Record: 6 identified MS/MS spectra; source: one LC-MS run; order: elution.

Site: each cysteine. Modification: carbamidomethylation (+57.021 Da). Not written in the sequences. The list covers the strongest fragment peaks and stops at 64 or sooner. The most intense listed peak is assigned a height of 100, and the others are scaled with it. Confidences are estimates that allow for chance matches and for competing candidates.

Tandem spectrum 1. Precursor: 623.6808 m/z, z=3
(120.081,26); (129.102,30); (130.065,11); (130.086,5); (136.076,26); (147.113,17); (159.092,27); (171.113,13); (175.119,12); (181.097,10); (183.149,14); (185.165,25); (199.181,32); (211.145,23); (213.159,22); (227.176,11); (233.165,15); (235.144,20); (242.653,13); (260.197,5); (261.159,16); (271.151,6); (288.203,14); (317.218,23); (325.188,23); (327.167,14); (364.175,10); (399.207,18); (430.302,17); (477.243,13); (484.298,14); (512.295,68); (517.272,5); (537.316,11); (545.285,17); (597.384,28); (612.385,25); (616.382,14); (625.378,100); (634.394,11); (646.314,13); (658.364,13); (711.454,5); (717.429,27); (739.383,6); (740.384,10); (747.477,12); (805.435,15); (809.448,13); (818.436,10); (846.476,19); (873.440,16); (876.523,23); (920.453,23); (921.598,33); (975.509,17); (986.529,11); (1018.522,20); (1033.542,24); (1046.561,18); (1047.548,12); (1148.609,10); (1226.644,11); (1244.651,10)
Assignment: [Carbamyl]-ARQILPTAEETWLGLK (confidence 0.99)
Fragment ions:
(120.081,26) "none"; (129.102,30) "y1-H2O"; (130.065,11) "none"; (130.086,5) "y1-NH3"; (136.076,26) "none"; (147.113,17) "y1"; (159.092,27) "immonium W"; (171.113,13) "none"; (175.119,12) "none"; (181.097,10) "none"; (183.149,14) "none"; (185.165,25) "none"; (199.181,32) "none"; (211.145,23) "none"; (213.159,22) "none"; (227.176,11) "none"; (233.165,15) "none"; (235.144,20) "none"; (242.653,13) "none"; (260.197,5) "y2"; (261.159,16) "none"; (271.151,6) "b2"; (288.203,14) "none"; (317.218,23) "y3"; (325.188,23) "none"; (327.167,14) "none"; (364.175,10) "none"; (399.207,18) "b3"; (430.302,17) "y4"; (477.243,13) "none"; (484.298,14) "a4"; (512.295,68) "b4"; (517.272,5) "none"; (537.316,11) "none"; (545.285,17) "none"; (597.384,28) "a5"; (612.385,25) "none"; (616.382,14) "y5"; (625.378,100) "b5"; (634.394,11) "none"; (646.314,13) "none"; (658.364,13) "none"; (711.454,5) "none"; (717.429,27) "y6"; (739.383,6) "none"; (740.384,10) "none"; (747.477,12) "none"; (805.435,15) "none"; (809.448,13) "none"; (818.436,10) "none"; (846.476,19) "y7"; (873.440,16) "none"; (876.523,23) "none"; (920.453,23) "none"; (921.598,33) "none"; (975.509,17) "y8"; (986.529,11) "none"; (1018.522,20) "none"; (1033.542,24) "none"; (1046.561,18) "y9"; (1047.548,12) "none"; (1148.609,10) "none"; (1226.644,11) "y11-H2O"; (1244.651,10) "y11"

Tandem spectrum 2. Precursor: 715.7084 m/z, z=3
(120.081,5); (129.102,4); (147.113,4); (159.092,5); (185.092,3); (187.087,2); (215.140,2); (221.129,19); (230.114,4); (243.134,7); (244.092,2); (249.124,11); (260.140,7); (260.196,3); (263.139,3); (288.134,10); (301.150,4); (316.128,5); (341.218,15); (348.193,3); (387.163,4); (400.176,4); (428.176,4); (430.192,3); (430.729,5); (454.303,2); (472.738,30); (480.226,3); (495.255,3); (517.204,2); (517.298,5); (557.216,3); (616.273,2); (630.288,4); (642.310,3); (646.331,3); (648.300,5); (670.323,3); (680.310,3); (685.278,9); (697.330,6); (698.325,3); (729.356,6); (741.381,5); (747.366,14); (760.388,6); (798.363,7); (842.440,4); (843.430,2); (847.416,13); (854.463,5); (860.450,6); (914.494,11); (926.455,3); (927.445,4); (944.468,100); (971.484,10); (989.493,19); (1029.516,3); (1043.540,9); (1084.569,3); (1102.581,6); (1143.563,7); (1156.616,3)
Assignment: TFVGDQVLEIVPSNEEQIK (confidence 0.99)
Fragment ions:
(120.081,5) "immonium F"; (129.102,4) "y1-H2O"; (147.113,4) "y1"; (159.092,5) "none"; (185.092,3) "PS internal"; (187.087,2) "none"; (215.140,2) "LE-CO internal"; (221.129,19) "a2"; (230.114,4) "none"; (243.134,7) "LE internal"; (244.092,2) "DQ internal"; (249.124,11) "b2"; (260.140,7) "none"; (260.196,3) "y2"; (263.139,3) "none"; (288.134,10) "none"; (301.150,4) "none"; (316.128,5) "none"; (341.218,15) "QVL internal"; (348.193,3) "b3"; (387.163,4) "none"; (400.176,4) "none"; (428.176,4) "PSNE internal"; (430.192,3) "none"; (430.729,5) "none"; (454.303,2) "none"; (472.738,30) "y8(2+)"; (480.226,3) "none"; (495.255,3) "none"; (517.204,2) "none"; (517.298,5) "y4"; (557.216,3) "none"; (616.273,2) "none"; (630.288,4) "b6-H2O"; (642.310,3) "none"; (646.331,3) "none"; (648.300,5) "b6"; (670.323,3) "none"; (680.310,3) "none"; (685.278,9) "PSNEEQ internal"; (697.330,6) "none"; (698.325,3) "none"; (729.356,6) "b7-H2O"; (741.381,5) "none"; (747.366,14) "b7"; (760.388,6) "y6"; (798.363,7) "none"; (842.440,4) "b8-H2O"; (843.430,2) "b8-NH3"; (847.416,13) "y7"; (854.463,5) "none"; (860.450,6) "b8"; (914.494,11) "none"; (926.455,3) "y8-H2O"; (927.445,4) "y8-NH3"; (944.468,100) "y8"; (971.484,10) "b9-H2O"; (989.493,19) "b9"; (1029.516,3) "none"; (1043.540,9) "y9"; (1084.569,3) "b10-H2O"; (1102.581,6) "b10"; (1143.563,7) "none"; (1156.616,3) "y10"

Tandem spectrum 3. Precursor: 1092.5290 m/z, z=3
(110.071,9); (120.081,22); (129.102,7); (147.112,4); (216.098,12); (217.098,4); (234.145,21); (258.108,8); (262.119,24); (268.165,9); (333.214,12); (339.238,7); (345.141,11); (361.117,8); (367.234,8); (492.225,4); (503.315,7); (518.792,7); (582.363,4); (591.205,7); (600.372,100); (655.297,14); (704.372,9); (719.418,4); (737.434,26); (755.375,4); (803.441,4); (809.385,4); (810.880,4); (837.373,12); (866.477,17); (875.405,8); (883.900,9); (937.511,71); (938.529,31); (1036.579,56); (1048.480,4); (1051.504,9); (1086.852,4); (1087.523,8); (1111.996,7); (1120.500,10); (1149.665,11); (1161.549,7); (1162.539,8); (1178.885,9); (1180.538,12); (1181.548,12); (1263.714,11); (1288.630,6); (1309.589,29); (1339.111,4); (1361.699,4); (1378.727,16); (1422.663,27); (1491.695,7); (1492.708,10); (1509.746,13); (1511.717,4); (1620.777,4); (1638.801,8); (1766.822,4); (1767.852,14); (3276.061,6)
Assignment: FNFGAYHTLEEISQEMDNLVAEHPGLVSK (confidence 0.99)
Fragment ions:
(110.071,9) "immonium H"; (120.081,22) "immonium F"; (129.102,7) "y1-H2O"; (147.112,4) "y1"; (216.098,12) "SQ internal"; (217.098,4) "none"; (234.145,21) "y2"; (258.108,8) "QE internal"; (262.119,24) "b2"; (268.165,9) "PGL internal"; (333.214,12) "y3"; (339.238,7) "none"; (345.141,11) "SQE internal"; (361.117,8) "MDN internal"; (367.234,8) "PGLV internal"; (492.225,4) "none"; (503.315,7) "y5"; (518.792,7) "y10(2+)"; (582.363,4) "y6-H2O"; (591.205,7) "none"; (600.372,100) "y6"; (655.297,14) "b11(2+)"; (704.372,9) "none"; (719.418,4) "y7-H2O"; (737.434,26) "y7"; (755.375,4) "none"; (803.441,4) "none"; (809.385,4) "none"; (810.880,4) "b14-NH3(2+)"; (837.373,12) "b7"; (866.477,17) "y8"; (875.405,8) "b15-NH3(2+)"; (883.900,9) "b15(2+)"; (937.511,71) "y9"; (938.529,31) "none"; (1036.579,56) "y10"; (1048.480,4) "none"; (1051.504,9) "b9"; (1086.852,4) "prec-NH3(3+)"; (1087.523,8) "none"; (1111.996,7) "b19-NH3(2+)"; (1120.500,10) "b19(2+)"; (1149.665,11) "y11"; (1161.549,7) "none"; (1162.539,8) "b10-H2O"; (1178.885,9) "none"; (1180.538,12) "b10"; (1181.548,12) "b10 iso1"; (1263.714,11) "y12"; (1288.630,6) "y23(2+)"; (1309.589,29) "b11"; (1339.111,4) "none"; (1361.699,4) "y13-NH3"; (1378.727,16) "y13"; (1422.663,27) "b12"; (1491.695,7) "b13-H2O"; (1492.708,10) "b13-H2O iso1"; (1509.746,13) "y14"; (1511.717,4) "none"; (1620.777,4) "y15-H2O"; (1638.801,8) "y15"; (1766.822,4) "b15"; (1767.852,14) "none"; (3276.061,6) "none"

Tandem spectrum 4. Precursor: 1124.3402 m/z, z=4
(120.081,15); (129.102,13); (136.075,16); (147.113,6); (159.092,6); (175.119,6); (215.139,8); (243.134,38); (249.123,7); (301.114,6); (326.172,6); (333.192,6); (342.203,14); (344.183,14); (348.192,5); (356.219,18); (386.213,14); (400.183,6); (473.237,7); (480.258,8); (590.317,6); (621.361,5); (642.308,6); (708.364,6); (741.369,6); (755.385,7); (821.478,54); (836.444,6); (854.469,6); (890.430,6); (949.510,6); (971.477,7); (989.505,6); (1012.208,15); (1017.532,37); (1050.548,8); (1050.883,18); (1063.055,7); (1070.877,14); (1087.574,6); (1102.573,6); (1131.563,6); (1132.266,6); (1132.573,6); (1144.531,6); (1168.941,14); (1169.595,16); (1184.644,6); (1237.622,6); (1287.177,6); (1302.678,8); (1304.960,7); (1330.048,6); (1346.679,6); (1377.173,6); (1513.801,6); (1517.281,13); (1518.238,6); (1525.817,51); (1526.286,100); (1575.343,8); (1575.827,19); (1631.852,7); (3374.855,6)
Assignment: LETFVGDQVLEIVPSNEEQIKNLLQLEAQEHLQLDFWK picked at isotope +1 (confidence 0.85)
Fragment ions:
(120.081,15) "immonium F"; (129.102,13) "y1-H2O"; (136.075,16) "none"; (147.113,6) "y1"; (159.092,6) "immonium W"; (175.119,6) "none"; (215.139,8) "a2"; (243.134,38) "b2"; (249.123,7) "none"; (301.114,6) "GDQ internal"; (326.172,6) "b3-H2O"; (333.192,6) "y2"; (342.203,14) "VLE internal"; (344.183,14) "b3"; (348.192,5) "TFV internal"; (356.219,18) "LEI internal"; (386.213,14) "none"; (400.183,6) "VGDQ internal"; (473.237,7) "b4-H2O"; (480.258,8) "y3"; (590.317,6) "b5"; (621.361,5) "none"; (642.308,6) "none"; (708.364,6) "y5"; (741.369,6) "none"; (755.385,7) "none"; (821.478,54) "none"; (836.444,6) "y6"; (854.469,6) "none"; (890.430,6) "b8"; (949.510,6) "y7"; (971.477,7) "b9-H2O"; (989.505,6) "b9"; (1012.208,15) "none"; (1017.532,37) "y25(3+)"; (1050.548,8) "y26(3+)"; (1050.883,18) "y26(3+) iso1"; (1063.055,7) "y17(2+)"; (1070.877,14) "none"; (1087.574,6) "none"; (1102.573,6) "b10"; (1131.563,6) "none"; (1132.266,6) "none"; (1132.573,6) "none"; (1144.531,6) "none"; (1168.941,14) "y29(3+)"; (1169.595,16) "none"; (1184.644,6) "none"; (1237.622,6) "none"; (1287.177,6) "none"; (1302.678,8) "none"; (1304.960,7) "none"; (1330.048,6) "none"; (1346.679,6) "none"; (1377.173,6) "none"; (1513.801,6) "none"; (1517.281,13) "y25-NH3(2+)"; (1518.238,6) "none"; (1525.817,51) "none"; (1526.286,100) "none"; (1575.343,8) "y26(2+)"; (1575.827,19) "b28(2+)"; (1631.852,7) "y27(2+)"; (3374.855,6) "none"

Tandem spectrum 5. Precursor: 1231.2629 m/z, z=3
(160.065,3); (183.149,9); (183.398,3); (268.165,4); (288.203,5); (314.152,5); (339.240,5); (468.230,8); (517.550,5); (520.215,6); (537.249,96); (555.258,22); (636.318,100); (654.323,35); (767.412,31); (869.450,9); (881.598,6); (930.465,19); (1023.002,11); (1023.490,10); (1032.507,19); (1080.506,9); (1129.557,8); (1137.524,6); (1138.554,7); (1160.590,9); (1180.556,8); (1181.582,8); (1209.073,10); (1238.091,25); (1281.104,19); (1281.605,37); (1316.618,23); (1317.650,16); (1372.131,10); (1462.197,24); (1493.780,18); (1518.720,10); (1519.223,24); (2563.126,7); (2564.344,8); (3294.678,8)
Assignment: [Acetyl]-GPICSVIYQASGGSIDWSYDYGIKYSFAFELR (confidence 0.90)
Fragment ions:
(160.065,3) "none"; (183.149,9) "none"; (183.398,3) "none"; (268.165,4) "none"; (288.203,5) "y2"; (314.152,5) "none"; (339.240,5) "none"; (468.230,8) "none"; (517.550,5) "none"; (520.215,6) "none"; (537.249,96) "none"; (555.258,22) "none"; (636.318,100) "none"; (654.323,35) "none"; (767.412,31) "none"; (869.450,9) "y7"; (881.598,6) "none"; (930.465,19) "none"; (1023.002,11) "y16(2+)"; (1023.490,10) "none"; (1032.507,19) "y8"; (1080.506,9) "y17(2+)"; (1129.557,8) "none"; (1137.524,6) "none"; (1138.554,7) "none"; (1160.590,9) "none"; (1180.556,8) "y19(2+)"; (1181.582,8) "none"; (1209.073,10) "y20(2+)"; (1238.091,25) "none"; (1281.104,19) "y22(2+)"; (1281.605,37) "y22(2+) iso1"; (1316.618,23) "y23(2+)"; (1317.650,16) "none"; (1372.131,10) "y24-NH3(2+)"; (1462.197,24) "y25(2+)"; (1493.780,18) "y12"; (1518.720,10) "y26(2+)"; (1519.223,24) "y26(2+) iso1"; (2563.126,7) "none"; (2564.344,8) "none"; (3294.678,8) "none"

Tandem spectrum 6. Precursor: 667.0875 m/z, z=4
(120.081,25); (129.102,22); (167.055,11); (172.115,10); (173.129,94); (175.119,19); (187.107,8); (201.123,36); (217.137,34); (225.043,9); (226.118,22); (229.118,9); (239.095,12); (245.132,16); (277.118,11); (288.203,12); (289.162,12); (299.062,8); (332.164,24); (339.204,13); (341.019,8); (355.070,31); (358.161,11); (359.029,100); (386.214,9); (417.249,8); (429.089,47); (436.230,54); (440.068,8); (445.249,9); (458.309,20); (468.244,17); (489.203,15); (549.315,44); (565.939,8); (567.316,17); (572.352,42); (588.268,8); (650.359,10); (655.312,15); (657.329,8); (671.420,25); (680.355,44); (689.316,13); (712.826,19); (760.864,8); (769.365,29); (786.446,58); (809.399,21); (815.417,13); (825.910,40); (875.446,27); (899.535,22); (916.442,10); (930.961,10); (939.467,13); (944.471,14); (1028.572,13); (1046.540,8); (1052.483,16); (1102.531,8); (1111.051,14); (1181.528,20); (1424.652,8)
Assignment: SIMIEDVQVLLDKENEEMLFNR (confidence 0.99)
Fragment ions:
(120.081,25) "immonium F"; (129.102,22) "none"; (167.055,11) "none"; (172.115,10) "none"; (173.129,94) "a2"; (175.119,19) "y1"; (187.107,8) "none"; (201.123,36) "b2"; (217.137,34) "IM-CO internal"; (225.043,9) "none"; (226.118,22) "none"; (229.118,9) "LD internal"; (239.095,12) "none"; (245.132,16) "IM internal"; (277.118,11) "none"; (288.203,12) "none"; (289.162,12) "y2"; (299.062,8) "none"; (332.164,24) "b3"; (339.204,13) "none"; (341.019,8) "none"; (355.070,31) "none"; (358.161,11) "IED internal"; (359.029,100) "none"; (386.214,9) "none"; (417.249,8) "none"; (429.089,47) "none"; (436.230,54) "y3"; (440.068,8) "none"; (445.249,9) "b4"; (458.309,20) "none"; (468.244,17) "none"; (489.203,15) "MIED internal"; (549.315,44) "y4"; (565.939,8) "none"; (567.316,17) "none"; (572.352,42) "none"; (588.268,8) "none"; (650.359,10) "none"; (655.312,15) "y10(2+)"; (657.329,8) "none"; (671.420,25) "none"; (680.355,44) "y5"; (689.316,13) "b6"; (712.826,19) "y11(2+)"; (760.864,8) "y12-NH3(2+)"; (769.365,29) "y12(2+)"; (786.446,58) "none"; (809.399,21) "y6"; (815.417,13) "none"; (825.910,40) "y13(2+)"; (875.446,27) "y14(2+)"; (899.535,22) "none"; (916.442,10) "b8"; (930.961,10) "y15-NH3(2+)"; (939.467,13) "y15(2+)"; (944.471,14) "none"; (1028.572,13) "none"; (1046.540,8) "none"; (1052.483,16) "y8"; (1102.531,8) "y18-NH3(2+)"; (1111.051,14) "y18(2+)"; (1181.528,20) "y9"; (1424.652,8) "y11"

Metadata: The specimen is from Homo sapiens. MS/MS fragmentation: HCD.